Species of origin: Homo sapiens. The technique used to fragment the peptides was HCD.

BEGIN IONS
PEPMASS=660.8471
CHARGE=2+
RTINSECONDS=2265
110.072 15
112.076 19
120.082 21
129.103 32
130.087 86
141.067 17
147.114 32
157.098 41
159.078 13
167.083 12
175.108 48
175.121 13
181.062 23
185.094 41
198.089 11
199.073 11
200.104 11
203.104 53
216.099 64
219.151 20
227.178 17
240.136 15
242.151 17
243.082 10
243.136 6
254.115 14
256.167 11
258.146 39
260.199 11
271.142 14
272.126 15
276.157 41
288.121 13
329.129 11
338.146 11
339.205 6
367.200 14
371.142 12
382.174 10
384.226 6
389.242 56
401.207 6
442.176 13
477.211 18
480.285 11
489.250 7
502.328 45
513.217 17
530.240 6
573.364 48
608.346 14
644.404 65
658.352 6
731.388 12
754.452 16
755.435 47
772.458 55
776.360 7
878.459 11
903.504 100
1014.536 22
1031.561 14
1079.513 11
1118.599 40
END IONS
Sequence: TTSQMQAALLEK
Conf.: 99%
Other possibilities: n/a
Formula: C55H97N15O20S; Calculated monoisotopic mass: 1319.6755 Da; Bond coverage: 10 of 11; Observed mass: 1319.680 Da
Peak assignments: 147.114 y1 +K, 276.157 y2 +E, 389.242 y3 +L, 502.328 y4 +L, 573.364 y5 +A, 644.404 y6 +A, 772.458 y7 +Q, 903.504 y8 +M, 1031.561 y9 +Q, 1118.599 y10 +S, 203.104 b2 +TT, 129.103 y1-H2O, 130.087 y1-NH3, 258.146 y2-H2O, 754.452 y7-H2O, 755.435 y7-NH3, 1014.536 y9-NH3, 185.094 b2-H2O, 272.126 b3-H2O, 175.108 a2, 198.089 int. SQ-H2O, 200.104 int. QA, 216.099 int. SQ, 227.178 int. LL, 243.136 int. LE, 256.167 int. AAL, 271.142 int. QAA, 384.226 int. QAAL